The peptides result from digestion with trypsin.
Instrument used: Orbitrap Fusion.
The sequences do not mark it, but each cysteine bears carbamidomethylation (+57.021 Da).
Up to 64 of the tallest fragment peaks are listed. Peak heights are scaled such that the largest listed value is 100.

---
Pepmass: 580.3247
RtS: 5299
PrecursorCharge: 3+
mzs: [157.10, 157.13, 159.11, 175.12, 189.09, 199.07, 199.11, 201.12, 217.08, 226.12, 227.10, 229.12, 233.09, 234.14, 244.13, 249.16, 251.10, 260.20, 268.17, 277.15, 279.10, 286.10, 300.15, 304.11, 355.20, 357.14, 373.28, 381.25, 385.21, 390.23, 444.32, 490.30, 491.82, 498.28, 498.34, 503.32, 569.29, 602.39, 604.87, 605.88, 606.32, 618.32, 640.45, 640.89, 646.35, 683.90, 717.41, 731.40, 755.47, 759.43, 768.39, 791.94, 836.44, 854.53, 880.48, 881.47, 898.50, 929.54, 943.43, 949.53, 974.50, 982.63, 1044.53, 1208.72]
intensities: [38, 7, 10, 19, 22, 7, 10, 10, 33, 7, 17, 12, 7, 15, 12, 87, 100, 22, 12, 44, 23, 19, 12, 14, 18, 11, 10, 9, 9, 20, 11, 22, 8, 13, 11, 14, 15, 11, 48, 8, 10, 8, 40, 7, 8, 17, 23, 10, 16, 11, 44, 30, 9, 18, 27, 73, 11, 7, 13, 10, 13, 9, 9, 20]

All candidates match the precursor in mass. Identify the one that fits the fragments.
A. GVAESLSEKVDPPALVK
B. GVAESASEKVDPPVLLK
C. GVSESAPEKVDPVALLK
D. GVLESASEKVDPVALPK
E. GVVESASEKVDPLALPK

Answer: C
Matching the b and y ions to the spectrum gives 2 for A, 4 for B, 14 for C, 2 for D and 3 for E.

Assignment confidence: 0.99
Ions assigned: 604.87 y11^2 | 640.45 y6 | 157.10 b2 | 791.94 y15^2 | 260.20 y2 | 1208.72 y11 | 286.10 int(SES-H2O) | 355.20 int(PEK) | 854.53 y8 | 683.90 y13^2 | 755.47 y7 | 569.29 int(PEKVD) | 304.11 int(SES) | 268.17 int(PVA) | 244.13 b3 | 444.32 y4 | 373.28 y3 | 982.63 y9 | 381.25 int(PVAL) | 491.82 y9^2 | 226.12 b3-H2O
Looks chimeric with: DYYDVLGVSK (2+, m/z 579.79): 234.14 y2 | 279.10 b2 | 390.23 y4 | 503.32 y5 | 602.39 y6 | 717.41 y7 | 880.48 y8